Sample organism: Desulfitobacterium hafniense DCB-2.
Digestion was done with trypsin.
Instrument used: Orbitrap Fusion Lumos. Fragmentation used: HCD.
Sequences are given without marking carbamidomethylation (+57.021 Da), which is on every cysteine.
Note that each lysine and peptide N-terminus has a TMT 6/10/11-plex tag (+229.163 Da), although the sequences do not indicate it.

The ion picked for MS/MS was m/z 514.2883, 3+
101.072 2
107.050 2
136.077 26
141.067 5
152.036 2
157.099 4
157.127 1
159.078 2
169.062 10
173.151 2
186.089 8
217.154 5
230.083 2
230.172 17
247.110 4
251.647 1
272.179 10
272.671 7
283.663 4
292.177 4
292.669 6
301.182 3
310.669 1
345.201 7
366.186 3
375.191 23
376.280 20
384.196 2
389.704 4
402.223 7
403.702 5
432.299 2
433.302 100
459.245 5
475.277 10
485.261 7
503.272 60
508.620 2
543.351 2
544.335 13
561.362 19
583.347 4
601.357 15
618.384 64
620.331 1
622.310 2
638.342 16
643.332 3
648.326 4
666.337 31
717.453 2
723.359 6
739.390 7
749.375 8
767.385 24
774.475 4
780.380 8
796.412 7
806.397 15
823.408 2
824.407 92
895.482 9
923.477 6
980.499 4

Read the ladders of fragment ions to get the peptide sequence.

The neutral mass of the precursor (m/z 514.2883, 3+) is 1539.843 Da.

y ladder (C-terminus first), start = water + proton (19.018):
y1 376.280: +357.262 = K(+229.16)
y2 433.302: +57.022 = G
y3 561.362: +128.060 = Q
y4 618.384: +57.022 = G
y5 717.453: +99.069 = V
y6 774.475: +57.022 = G
From the end of the y ladder to the whole peptide (MH+): 766.38 = a gap (residues unknown)

b series, N-terminal end first, starting from the mass of a proton (1.007):
b1 345.201: +344.194 = D with the terminal +229.16
b2 402.223: +57.022 = G
b3 503.272: +101.049 = T
b4 666.337: +163.065 = Y
b5 767.385: +101.048 = T
b6 824.407: +57.022 = G
b7 923.477: +99.070 = V
b8 980.499: +57.022 = G
What is left from the last b ion to MH+ less water: 542.34 = a gap (residues unknown)

With a calculated mass of 1539.830 Da, DGTYTGVGQGK is the matched peptide.

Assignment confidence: 0.99
Interpreted peaks: 101.072 imm. Q | 136.077 imm. Y | 141.067 internal GT-H2O | 157.099 internal GV | 159.078 internal GT | 186.089 internal GQ | 217.154 y(2)++ | 230.172 whole tag | 272.671 y(3)-NH3++ | 301.182 y(4)-NH3++ | 345.201 b(1)+ | 376.280 y(1)+ | 402.223 b(2)+ | 433.302 y(2)+ | 475.277 a(3)+ | 485.261 b(3)-H2O+ | 503.272 b(3)+ | 543.351 y(3)-H2O+ | 544.335 y(3)-NH3+ | 561.362 y(3)+ | 601.357 y(4)-NH3+ | 618.384 y(4)+ | 638.342 a(4)+ | 648.326 b(4)-H2O+ | 666.337 b(4)+ | 717.453 y(5)+ | 739.390 a(5)+ | 749.375 b(5)-H2O+ | 767.385 b(5)+ | 774.475 y(6)+ | 796.412 a(6)+ | 806.397 b(6)-H2O+ | 824.407 b(6)+ | 895.482 a(7)+ | 923.477 b(7)+ | 980.499 b(8)+